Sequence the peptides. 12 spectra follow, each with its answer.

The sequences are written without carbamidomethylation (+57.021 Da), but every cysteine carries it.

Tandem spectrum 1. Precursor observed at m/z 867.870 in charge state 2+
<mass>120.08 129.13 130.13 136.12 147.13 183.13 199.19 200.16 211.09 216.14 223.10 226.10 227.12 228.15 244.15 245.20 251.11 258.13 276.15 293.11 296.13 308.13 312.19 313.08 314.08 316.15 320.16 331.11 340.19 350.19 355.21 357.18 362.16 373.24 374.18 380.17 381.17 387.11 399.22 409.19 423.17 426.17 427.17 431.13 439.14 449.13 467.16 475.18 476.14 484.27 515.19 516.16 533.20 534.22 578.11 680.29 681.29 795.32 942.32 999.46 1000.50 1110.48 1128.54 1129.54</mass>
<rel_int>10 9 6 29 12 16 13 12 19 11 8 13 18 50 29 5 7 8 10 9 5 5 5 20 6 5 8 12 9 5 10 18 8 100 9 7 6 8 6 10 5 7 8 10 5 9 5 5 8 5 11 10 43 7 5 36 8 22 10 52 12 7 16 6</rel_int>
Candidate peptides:
- INESYEGFDFCPEK, probability 0.99
Modifications: only the fixed ones; Bonds covered: 11 of 13
Peak assignments: 147.13 [y1]; 276.15 [y2]; 373.24 [y3]; 533.20 [y4]; 680.29 [y5]; 795.32 [y6]; 942.32 [y7]; 999.46 [y8]; 1128.54 [y9]; 228.15 [b2]; 357.18 [b3]; 129.13 [y1-H2O]; 258.13 [y2-H2O]; 355.21 [y3-H2O]; 515.19 [y4-H2O]; 1110.48 [y9-H2O]; 211.09 [b2-NH3]; 340.19 [b3-NH3]; 426.17 [b4-H2O]; 427.17 [b4-NH3]; 120.08 [F immonium]; 136.12 [Y immonium]; 374.18 [y3 M+1]; 534.22 [y4 M+1]; 681.29 [y5 M+1]; 1000.50 [y8 M+1]; 1129.54 [y9 M+1]

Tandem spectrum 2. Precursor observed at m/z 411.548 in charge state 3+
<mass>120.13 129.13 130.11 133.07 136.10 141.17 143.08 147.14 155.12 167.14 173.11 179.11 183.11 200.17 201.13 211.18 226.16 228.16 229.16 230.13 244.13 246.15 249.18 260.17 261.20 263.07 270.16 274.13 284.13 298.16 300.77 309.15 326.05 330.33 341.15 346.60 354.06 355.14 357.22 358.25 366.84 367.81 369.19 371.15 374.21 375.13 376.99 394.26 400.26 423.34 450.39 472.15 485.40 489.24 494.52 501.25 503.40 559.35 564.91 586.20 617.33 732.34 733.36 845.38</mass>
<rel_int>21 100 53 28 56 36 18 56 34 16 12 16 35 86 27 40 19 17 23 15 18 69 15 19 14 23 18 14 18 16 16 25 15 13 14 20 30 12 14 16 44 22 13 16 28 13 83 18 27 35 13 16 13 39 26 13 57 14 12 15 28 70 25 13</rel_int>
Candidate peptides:
- NICIDKDNLK, probability 0.99
Modifications: only the fixed ones; Bonds covered: 8 of 9
Peak assignments: 147.14 [y1]; 260.17 [y2]; 374.21 [y3]; 489.24 [y4]; 617.33 [y5]; 732.34 [y6]; 366.84 [y6^2]; 845.38 [y7]; 423.34 [y7^2]; 503.40 [y8^2]; 228.16 [b2]; 501.25 [b4]; 129.13 [y1-H2O]; 357.22 [y3-NH3]; 371.15 [b3-NH3]; 200.17 [a2]; 733.36 [y6 M+1]

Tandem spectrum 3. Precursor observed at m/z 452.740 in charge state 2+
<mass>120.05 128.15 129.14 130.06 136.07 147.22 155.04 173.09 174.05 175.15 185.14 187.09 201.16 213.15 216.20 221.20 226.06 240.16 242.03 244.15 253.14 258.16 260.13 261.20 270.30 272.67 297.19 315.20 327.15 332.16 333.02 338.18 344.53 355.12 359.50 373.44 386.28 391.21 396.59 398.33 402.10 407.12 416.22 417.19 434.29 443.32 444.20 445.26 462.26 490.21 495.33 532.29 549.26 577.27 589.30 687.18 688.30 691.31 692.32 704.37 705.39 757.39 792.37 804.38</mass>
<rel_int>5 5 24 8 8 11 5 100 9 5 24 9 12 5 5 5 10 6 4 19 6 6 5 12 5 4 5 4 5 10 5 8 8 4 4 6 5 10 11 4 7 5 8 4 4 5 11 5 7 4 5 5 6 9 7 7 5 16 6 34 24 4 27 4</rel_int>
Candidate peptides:
- SIN[Deamidated]GSIANK, probability 0.99
Modifications: deamidation on N3; Bonds covered: 6 of 8
Peak assignments: 147.22 [y1]; 261.20 [y2]; 332.16 [y3]; 532.29 [y5]; 589.30 [y6]; 704.37 [y7]; 201.16 [b2]; 129.14 [y1-H2O]; 244.15 [y2-NH3]; 315.20 [y3-NH3]; 355.12 [b4-H2O]; 173.09 [a2]

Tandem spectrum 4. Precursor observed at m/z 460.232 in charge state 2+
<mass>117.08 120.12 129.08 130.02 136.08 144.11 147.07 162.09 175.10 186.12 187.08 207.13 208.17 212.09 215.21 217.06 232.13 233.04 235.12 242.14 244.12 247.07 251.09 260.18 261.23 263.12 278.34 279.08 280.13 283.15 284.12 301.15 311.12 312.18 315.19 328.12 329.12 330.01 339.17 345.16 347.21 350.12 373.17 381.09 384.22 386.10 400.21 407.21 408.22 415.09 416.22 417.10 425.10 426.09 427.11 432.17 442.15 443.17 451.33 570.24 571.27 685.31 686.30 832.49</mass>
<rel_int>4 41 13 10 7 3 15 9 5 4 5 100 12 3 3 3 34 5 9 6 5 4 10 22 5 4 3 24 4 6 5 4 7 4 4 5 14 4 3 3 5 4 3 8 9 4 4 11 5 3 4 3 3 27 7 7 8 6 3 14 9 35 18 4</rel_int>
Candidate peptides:
- SFN[Deamidated]YFIK, probability 0.99
Modifications: deamidation on N3; Bonds covered: 5 of 6
Peak assignments: 147.07 [y1]; 260.18 [y2]; 407.21 [y3]; 570.24 [y4]; 685.31 [y5]; 235.12 [b2]; 350.12 [b3]; 129.08 [y1-H2O]; 242.14 [y2-H2O]; 217.06 [b2-H2O]; 207.13 [a2]; 120.12 [F immonium]; 136.08 [Y immonium]; 686.30 [y5 M+1]

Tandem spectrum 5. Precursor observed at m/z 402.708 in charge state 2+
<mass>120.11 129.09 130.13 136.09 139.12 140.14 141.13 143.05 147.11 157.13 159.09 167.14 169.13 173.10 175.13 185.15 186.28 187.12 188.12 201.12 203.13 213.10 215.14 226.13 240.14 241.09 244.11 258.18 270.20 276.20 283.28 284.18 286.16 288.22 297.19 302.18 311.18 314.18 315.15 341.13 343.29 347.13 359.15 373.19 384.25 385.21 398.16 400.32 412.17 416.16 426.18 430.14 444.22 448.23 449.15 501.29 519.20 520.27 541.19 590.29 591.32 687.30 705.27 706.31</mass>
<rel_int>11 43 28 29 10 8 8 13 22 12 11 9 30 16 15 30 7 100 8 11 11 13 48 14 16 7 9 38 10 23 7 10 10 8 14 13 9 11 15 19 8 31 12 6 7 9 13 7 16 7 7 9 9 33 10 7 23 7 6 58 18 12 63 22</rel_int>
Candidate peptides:
- VN[Deamidated]KN[Deamidated]AEK, probability 0.99
Modifications: deamidation on N2 and deamidation on N4; Bonds covered: 6 of 6
Peak assignments: 147.11 [y1]; 276.20 [y2]; 347.13 [y3]; 590.29 [y5]; 705.27 [y6]; 215.14 [b2]; 343.29 [b3]; 129.09 [y1-H2O]; 444.22 [y4-H2O]; 687.30 [y6-H2O]; 187.12 [a2]; 315.15 [a3]; 501.29 [a5]; 591.32 [y5 M+1]; 706.31 [y6 M+1]

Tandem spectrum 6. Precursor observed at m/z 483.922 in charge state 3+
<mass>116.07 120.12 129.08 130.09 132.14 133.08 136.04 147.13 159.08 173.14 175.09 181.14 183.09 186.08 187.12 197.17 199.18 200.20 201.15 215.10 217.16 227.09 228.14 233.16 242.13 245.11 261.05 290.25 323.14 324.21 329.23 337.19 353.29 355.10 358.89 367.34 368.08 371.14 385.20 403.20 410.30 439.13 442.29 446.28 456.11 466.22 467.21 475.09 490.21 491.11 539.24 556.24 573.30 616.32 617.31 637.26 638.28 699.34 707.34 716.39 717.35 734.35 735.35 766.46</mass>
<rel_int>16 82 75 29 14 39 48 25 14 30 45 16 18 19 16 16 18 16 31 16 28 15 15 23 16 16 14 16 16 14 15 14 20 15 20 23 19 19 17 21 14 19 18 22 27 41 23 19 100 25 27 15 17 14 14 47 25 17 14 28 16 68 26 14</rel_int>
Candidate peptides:
- KISLNCPFSLDR, probability 0.99
Modifications: only the fixed ones; Bonds covered: 10 of 11
Peak assignments: 175.09 [y1]; 290.25 [y2]; 403.20 [y3]; 490.21 [y4]; 637.26 [y5]; 734.35 [y6]; 242.13 [b2]; 329.23 [b3]; 442.29 [b4]; 556.24 [b5]; 716.39 [b6]; 385.20 [y3-H2O]; 358.89 [b6^2 or y6-H2O^2]; 120.12 [F immonium]; 491.11 [y4 M+1]; 717.35 [b6 M+1]; 735.35 [y6 M+1]

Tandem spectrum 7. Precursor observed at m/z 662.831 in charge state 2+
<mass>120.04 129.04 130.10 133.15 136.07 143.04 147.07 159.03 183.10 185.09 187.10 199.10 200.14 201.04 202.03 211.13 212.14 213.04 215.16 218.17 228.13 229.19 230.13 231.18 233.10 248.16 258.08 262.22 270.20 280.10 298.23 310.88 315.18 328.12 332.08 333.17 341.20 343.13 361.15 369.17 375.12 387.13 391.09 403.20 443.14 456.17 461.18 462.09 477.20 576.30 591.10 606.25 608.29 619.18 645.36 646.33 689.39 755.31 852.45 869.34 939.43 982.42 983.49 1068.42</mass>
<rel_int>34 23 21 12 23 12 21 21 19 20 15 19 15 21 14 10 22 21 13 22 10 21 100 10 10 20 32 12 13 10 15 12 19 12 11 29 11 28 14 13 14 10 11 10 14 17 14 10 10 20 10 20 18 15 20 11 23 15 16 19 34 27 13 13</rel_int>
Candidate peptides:
- DNILNFFQN[Deamidated]AK, probability 0.85
- DNILNFFQ[Deamidated]NAK, probability 0.15
Same sequence; the site is what is uncertain.
Modifications: deamidation on N9; Bonds covered: 9 of 10
Peak assignments (best match): 147.07 [y1]; 218.17 [y2]; 333.17 [y3]; 461.18 [y4]; 608.29 [y5]; 755.31 [y6]; 869.34 [y7]; 982.42 [y8]; 230.13 [b2]; 343.13 [b3]; 456.17 [b4]; 129.04 [y1-H2O]; 212.14 [b2-H2O]; 689.39 [a6]; 315.18 [a3 or y3-H2O]; 120.04 [F immonium]; 983.49 [y8 M+1]

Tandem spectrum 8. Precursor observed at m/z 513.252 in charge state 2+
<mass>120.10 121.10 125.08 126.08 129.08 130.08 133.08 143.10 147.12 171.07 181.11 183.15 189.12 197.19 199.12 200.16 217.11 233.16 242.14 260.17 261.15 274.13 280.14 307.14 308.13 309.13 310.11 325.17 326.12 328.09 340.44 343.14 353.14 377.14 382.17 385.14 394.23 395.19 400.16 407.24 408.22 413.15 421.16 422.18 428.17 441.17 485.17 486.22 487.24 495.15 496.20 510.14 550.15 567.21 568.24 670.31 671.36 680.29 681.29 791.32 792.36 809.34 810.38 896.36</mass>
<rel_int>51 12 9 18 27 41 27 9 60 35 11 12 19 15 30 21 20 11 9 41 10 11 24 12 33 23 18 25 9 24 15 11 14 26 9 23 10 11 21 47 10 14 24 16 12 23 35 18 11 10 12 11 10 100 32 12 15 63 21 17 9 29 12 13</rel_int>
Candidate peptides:
- ESELCFIK, probability 0.99
Modifications: only the fixed ones; Bonds covered: 7 of 7
Peak assignments: 147.12 [y1]; 260.17 [y2]; 407.24 [y3]; 567.21 [y4]; 680.29 [y5]; 809.34 [y6]; 896.36 [y7]; 217.11 [b2]; 129.08 [y1-H2O]; 130.08 [y1-NH3]; 242.14 [y2-H2O]; 791.32 [y6-H2O]; 199.12 [b2-H2O]; 328.09 [b3-H2O]; 441.17 [b4-H2O]; 189.12 [a2]; 120.10 [F immonium]; 408.22 [y3 M+1]; 568.24 [y4 M+1]; 681.29 [y5 M+1]; 810.38 [y6 M+1]

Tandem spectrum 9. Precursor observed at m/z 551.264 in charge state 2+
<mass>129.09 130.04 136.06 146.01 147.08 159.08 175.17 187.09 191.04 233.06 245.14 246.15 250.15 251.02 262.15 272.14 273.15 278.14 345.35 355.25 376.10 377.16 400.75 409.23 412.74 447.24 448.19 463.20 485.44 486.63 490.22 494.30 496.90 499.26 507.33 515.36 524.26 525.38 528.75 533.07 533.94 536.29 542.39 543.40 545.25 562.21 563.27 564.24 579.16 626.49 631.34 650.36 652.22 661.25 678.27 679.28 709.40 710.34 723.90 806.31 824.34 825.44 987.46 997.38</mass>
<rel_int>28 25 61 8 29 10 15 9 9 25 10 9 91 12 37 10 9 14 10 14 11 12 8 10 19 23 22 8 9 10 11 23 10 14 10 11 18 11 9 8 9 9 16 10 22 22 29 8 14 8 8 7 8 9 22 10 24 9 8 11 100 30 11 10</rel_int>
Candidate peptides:
- NYN[Deamidated]GKDYVK, probability 0.99
Modifications: deamidation on N3; Bonds covered: 8 of 8
Peak assignments: 147.08 [y1]; 246.15 [y2]; 409.23 [y3]; 524.26 [y4]; 652.22 [y5]; 709.40 [y6]; 355.25 [y6^2]; 824.34 [y7]; 412.74 [y7^2]; 987.46 [y8]; 494.30 [y8^2]; 278.14 [b2]; 129.09 [y1-H2O]; 376.10 [b3-NH3]; 250.15 [a2]; 542.39 [prec-H2O^2]; 136.06 [Y immonium]; 710.34 [y6 M+1]; 825.44 [y7 M+1]

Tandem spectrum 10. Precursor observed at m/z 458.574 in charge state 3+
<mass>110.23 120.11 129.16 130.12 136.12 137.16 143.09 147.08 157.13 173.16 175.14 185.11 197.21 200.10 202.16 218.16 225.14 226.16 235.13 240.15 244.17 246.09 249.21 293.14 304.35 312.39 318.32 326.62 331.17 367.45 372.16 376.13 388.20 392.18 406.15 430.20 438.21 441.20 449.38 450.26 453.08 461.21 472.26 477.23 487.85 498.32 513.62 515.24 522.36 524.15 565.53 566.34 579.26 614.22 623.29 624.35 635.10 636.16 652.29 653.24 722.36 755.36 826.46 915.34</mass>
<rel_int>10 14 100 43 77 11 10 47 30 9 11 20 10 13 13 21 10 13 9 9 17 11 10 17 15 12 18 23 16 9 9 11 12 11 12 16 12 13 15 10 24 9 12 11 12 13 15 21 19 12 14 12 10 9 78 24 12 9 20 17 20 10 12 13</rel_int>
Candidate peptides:
- KN[Deamidated]GVDHVYELAK, probability 0.99
Modifications: deamidation on N2; Bonds covered: 8 of 11
Peak assignments: 147.08 [y1]; 218.16 [y2]; 331.17 [y3]; 623.29 [y5]; 722.36 [y6]; 430.20 [y7^2]; 487.85 [y8^2]; 244.17 [b2]; 515.24 [b5]; 652.29 [b6]; 326.62 [b6^2]; 376.13 [b7^2]; 522.36 [b9^2]; 579.26 [b10^2]; 129.16 [y1-H2O]; 200.10 [y2-H2O]; 614.22 [b11^2 or y11-H2O^2]; 136.12 [Y immonium]; 624.35 [y5 M+1]

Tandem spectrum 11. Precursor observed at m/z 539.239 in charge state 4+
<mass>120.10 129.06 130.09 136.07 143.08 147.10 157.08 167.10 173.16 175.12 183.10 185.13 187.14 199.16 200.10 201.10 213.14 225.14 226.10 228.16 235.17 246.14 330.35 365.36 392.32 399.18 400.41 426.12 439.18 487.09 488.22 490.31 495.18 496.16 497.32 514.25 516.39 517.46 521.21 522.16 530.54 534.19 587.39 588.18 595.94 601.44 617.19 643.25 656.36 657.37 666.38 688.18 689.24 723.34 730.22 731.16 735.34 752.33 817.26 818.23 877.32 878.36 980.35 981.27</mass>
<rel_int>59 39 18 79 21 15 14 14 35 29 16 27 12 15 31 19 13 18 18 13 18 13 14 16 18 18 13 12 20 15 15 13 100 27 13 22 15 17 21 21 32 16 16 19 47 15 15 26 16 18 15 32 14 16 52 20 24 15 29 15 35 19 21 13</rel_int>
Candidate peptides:
- CLNHYEYPSIFSEDSHR, probability 0.99
Modifications: only the fixed ones; Bonds covered: 9 of 16
Peak assignments: 175.12 [y1]; 399.18 [y3]; 200.10 [y3^2]; 514.25 [y4]; 643.25 [y5]; 730.22 [y6]; 877.32 [y7]; 439.18 [y7^2]; 588.18 [y10^2]; 688.18 [b5]; 817.26 [b6]; 980.35 [b7]; 246.14 [a2]; 120.10 [F immonium]; 136.07 [Y immonium]; 689.24 [b5 M+1]; 731.16 [y6 M+1]; 818.23 [b6 M+1]; 981.27 [b7 M+1]

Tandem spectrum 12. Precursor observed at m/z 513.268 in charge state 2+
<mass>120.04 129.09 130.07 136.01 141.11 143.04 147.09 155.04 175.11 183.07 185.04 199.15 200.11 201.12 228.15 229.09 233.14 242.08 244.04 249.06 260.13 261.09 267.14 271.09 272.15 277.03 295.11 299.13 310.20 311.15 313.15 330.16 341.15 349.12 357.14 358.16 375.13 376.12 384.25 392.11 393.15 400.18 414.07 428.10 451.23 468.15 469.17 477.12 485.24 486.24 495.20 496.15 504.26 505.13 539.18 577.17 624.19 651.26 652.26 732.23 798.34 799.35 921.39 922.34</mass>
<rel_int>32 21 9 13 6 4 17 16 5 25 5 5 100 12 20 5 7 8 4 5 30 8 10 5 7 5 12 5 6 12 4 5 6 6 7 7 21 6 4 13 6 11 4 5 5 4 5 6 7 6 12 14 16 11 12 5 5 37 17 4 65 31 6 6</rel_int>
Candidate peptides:
- NLFFEN[Deamidated]IK, probability 0.99
Modifications: deamidation on N6; Bonds covered: 4 of 7
Peak assignments: 147.09 [y1]; 260.13 [y2]; 651.26 [y5]; 798.34 [y6]; 400.18 [y6^2]; 228.15 [b2]; 129.09 [y1-H2O]; 242.08 [y2-H2O]; 200.11 [a2]; 375.13 [y3 or b3]; 120.04 [F immonium]; 652.26 [y5 M+1]; 799.35 [y6 M+1]

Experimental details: The sample was prepared from Plasmodium berghei anka. Fragment masses are of low resolution, good to about 0.5 m/z.